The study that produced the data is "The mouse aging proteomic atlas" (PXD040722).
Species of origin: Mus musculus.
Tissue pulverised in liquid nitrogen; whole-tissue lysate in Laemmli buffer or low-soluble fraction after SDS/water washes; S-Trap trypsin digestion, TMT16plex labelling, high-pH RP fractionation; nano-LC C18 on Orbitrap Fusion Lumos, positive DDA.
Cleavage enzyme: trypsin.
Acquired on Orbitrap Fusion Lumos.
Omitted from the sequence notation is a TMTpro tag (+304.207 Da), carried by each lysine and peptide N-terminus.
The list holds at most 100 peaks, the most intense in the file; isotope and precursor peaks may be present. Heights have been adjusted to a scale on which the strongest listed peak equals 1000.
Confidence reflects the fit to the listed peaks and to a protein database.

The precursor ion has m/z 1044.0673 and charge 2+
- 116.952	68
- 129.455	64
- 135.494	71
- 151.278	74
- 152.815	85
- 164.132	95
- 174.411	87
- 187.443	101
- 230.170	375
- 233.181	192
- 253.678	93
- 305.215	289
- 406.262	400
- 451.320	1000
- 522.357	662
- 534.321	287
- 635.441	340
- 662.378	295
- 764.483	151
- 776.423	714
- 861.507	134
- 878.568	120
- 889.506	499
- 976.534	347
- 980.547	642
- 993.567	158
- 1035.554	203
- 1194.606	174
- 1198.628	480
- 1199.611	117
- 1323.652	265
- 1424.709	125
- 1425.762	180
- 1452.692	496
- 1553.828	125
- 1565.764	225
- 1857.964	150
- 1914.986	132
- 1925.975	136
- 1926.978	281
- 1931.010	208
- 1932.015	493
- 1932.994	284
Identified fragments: 451.32 (y1), 522.36 (y2), 635.44 (y3), 764.48 (y4), 1198.63 (y7), 1425.76 (y9), 406.26 (b1), 534.32 (b2), 662.38 (b3), 776.42 (b4), 889.51 (b5), 976.53 (b6), 1194.61 (b7), 1323.65 (b8), 1452.69 (b9), 1565.76 (b10), 861.51 (a5), 1035.55 (p-NH3²⁺), 305.22 (whole tag)
Top candidate: TQQNLSW(+31.99)EEIAK
Probability correct: 0.90
Modified residues: dioxidation on W7 | Calculated mass: 2086.1192 Da | Intensity explained: 63% | Protein: 2-methoxy-6-polyprenyl-1,4-benzoquinol methylase, mitochondrial (Coq5, Q9CXI0)